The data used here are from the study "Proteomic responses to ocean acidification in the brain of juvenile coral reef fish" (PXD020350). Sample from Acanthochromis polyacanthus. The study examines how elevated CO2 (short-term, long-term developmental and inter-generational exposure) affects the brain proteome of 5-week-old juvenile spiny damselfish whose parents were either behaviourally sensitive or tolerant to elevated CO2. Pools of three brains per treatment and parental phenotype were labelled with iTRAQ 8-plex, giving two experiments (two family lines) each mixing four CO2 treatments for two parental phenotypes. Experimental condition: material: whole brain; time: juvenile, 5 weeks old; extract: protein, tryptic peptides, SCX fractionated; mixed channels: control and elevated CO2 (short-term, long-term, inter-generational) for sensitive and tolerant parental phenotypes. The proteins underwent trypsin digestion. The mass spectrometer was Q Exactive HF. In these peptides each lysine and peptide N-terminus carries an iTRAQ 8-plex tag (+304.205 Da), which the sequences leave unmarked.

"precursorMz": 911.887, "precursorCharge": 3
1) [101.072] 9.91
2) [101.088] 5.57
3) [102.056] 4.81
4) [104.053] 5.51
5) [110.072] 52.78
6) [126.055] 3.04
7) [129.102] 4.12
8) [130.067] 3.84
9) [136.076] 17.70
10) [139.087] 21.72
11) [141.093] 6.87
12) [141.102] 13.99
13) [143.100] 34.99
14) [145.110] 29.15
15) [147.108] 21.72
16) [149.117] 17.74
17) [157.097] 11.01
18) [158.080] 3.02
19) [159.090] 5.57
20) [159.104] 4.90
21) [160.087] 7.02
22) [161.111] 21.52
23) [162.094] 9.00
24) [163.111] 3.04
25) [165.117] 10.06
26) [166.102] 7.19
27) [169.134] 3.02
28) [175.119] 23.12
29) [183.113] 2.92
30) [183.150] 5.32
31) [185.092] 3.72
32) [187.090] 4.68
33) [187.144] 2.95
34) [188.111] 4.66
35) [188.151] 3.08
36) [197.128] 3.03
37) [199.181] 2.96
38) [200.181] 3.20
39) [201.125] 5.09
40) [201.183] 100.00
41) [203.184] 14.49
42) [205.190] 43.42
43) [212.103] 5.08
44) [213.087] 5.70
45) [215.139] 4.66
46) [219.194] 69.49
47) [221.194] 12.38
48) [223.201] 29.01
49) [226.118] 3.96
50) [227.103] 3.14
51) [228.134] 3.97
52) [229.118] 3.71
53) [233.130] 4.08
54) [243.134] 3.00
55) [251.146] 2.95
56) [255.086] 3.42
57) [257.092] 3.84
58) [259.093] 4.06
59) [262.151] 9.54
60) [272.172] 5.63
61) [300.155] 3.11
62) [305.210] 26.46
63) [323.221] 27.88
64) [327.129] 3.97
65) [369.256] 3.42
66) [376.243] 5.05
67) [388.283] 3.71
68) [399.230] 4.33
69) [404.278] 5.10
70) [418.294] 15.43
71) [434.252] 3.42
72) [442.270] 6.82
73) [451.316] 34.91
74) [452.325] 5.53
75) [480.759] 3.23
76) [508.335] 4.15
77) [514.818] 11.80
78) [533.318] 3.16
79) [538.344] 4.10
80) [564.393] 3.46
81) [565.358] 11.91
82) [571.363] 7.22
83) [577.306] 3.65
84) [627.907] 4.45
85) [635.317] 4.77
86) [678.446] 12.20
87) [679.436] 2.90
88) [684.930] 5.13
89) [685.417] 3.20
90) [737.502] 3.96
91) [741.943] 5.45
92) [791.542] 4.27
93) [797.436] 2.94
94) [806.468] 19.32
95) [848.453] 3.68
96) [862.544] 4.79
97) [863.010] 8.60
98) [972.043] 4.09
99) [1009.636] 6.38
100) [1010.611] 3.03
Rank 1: KYQILNNEIFAILNK
Confidence: almost certain, 99%
Modifications: only the fixed ones; Calculated mass: 2732.6357 Da; Matched intensity: 20%; Bond coverage: 12 of 14; Observed mass: 2732.639 Da
Ions assigned: 451.316 y1; 305.210 cleaved tag; 806.468 b8(2+); 136.076 Y immonium; 678.446 y3; 565.358 y2; 514.818 b3(2+); 101.072 Q immonium; 863.010 b9(2+); 571.363 b4(2+); 442.270 b2-NH3(2+); 1009.636 y6; 741.943 b7(2+); 684.930 b6(2+); 102.056 E immonium; 627.907 b5(2+); 791.542 y4; 737.502 b1; 369.256 b1(2+); 1010.611 b3-H2O